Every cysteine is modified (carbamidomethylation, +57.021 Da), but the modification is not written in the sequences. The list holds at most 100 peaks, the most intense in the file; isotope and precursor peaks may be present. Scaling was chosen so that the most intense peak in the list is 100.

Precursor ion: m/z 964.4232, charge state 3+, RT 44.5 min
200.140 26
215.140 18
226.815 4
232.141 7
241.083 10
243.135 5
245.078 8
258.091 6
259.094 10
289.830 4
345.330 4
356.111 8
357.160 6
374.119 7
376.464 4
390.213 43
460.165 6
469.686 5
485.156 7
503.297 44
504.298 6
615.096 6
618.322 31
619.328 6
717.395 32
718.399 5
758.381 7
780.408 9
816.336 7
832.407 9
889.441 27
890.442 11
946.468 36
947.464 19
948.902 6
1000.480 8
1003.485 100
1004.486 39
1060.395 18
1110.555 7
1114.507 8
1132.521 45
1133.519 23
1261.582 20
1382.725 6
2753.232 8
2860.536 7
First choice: EIAKPCVSDQEEDEEEGGGDVDISAGR
Estimated probability: 0.99
Molecular formula: C115H183N33O52S | Calculated mass: 2890.2411 Da | Precursor mass error: +2.3 ppm | Share of listed intensity explained: 84% | Source protein: Protein unc-119 homolog B (UNC119B, A6NIH7) | Neutral mass: 2890.248 Da
Assigned peaks: 232.141 y2, 390.213 y4, 503.297 y5, 618.322 y6, 717.395 y7, 889.441 y9, 946.468 y10, 1003.485 y11, 1132.521 y12, 1261.582 y13, 243.135 b2, 1000.480 b9, 1114.507 y12-H2O, 780.408 b7-H2O, 215.140 a2, 200.140 internal AK, 241.083 internal EE-H2O, 245.078 internal ED, 258.091 internal PC, 259.094 internal EE, 356.111 internal EED-H2O, 357.160 internal PCV, 374.119 internal EED, 504.298 y5 isotope, 619.328 y6 isotope, 718.399 y7 isotope, 890.442 y9 isotope, 947.464 y10 isotope, 1004.486 y11 isotope, 1133.519 y12 isotope

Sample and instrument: Species: Homo sapiens. The sample: material: cultured colon cancer cells; method: Q Exactive LC-MS/MS. Note that fragmentation was by HCD.